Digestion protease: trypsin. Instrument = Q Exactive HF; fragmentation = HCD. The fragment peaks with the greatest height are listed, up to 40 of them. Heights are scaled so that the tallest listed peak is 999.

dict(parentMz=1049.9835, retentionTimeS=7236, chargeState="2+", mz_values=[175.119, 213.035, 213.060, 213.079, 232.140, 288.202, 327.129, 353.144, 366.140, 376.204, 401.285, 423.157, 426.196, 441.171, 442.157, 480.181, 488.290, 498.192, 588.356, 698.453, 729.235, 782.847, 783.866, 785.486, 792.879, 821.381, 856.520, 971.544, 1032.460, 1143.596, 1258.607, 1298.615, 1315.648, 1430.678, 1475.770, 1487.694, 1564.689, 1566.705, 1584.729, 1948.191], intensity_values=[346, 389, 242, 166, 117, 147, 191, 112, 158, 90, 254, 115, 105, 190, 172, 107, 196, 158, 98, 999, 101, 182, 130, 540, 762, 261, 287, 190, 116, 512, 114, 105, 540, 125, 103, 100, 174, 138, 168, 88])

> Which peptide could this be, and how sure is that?
QGASGGGPGDGDGDDASPSLLLR (prob. 99%)

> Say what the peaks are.
175.12 y1; 288.20 y2; 327.13 b4-NH3; 401.29 y3; 441.17 b6-NH3; 442.16 internal PGDGD; 498.19 b7-NH3; 698.45 y6; 783.87 y16-H2O++; 785.49 y7; 792.88 y16++; 821.38 y17++; 856.52 y8; 971.54 y9; 1143.60 y11; 1258.61 y12; 1298.62 y13-NH3; 1315.65 y13; 1430.68 y14; 1487.69 y15; 1584.73 y16

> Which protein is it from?
Uncharacterized protein (CHLRE_09g391912v5, A0A2K3DE83), residues 453 to 475.

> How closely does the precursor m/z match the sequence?
With a calculated m/z of 1049.9854, the error comes to -1.8 ppm.

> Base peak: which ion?
The peak at m/z 698.453 is assigned to y6, which represents the last 6 residues (PSLLLR), charge 1+.